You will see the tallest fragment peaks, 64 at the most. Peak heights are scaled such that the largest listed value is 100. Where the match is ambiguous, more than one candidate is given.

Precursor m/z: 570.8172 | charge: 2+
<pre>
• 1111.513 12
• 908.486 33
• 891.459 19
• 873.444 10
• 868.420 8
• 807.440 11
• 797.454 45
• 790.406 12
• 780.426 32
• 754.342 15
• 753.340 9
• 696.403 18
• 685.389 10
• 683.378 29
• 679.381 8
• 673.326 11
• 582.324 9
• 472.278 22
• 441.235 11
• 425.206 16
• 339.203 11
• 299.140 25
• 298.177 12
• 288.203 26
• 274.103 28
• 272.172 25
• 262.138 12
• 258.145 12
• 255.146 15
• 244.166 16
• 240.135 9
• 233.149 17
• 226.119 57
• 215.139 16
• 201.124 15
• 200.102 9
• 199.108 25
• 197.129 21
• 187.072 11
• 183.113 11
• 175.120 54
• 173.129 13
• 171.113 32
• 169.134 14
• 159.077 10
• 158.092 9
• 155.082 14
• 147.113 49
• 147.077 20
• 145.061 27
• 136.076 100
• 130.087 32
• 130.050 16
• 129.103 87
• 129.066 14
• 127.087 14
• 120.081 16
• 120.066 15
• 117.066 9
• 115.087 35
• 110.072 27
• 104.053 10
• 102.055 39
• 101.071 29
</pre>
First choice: TPVKEQPQLT
Estimated confidence: confident, 99%
Other possibilities: none
Mass error: +1.1 ppm
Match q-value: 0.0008
Source protein: Proliferation marker protein Ki-67 (MKI67, P46013)
Taxon: Homo sapiens
Observed mass: 1139.620 Da
Peptide ends: one end was not made by the enzyme
Order not shown by the fragments: T1-P2, K4-Q6
Annotated peaks: Imm-Q 101.071, y1-18 102.055, y1 120.066, a2 171.113, b2 199.108, y2-18 215.139, y2 233.149, b3 298.177, y4-17 441.235, b6 683.378, b7 780.426, b8-17 891.459, b8 908.486

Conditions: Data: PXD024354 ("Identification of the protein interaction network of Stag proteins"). The sample under study is from Homo sapiens. Conditions of this sample: strain: HCT116 RAD21-mAID-mClover OsTIR1; material: chromatin-bound protein immunoprecipitate. Digestion: trypsin. Data were collected on Q Exactive. Processing: isotope clusters collapsed and converted to charge 1; other peaks left as measured.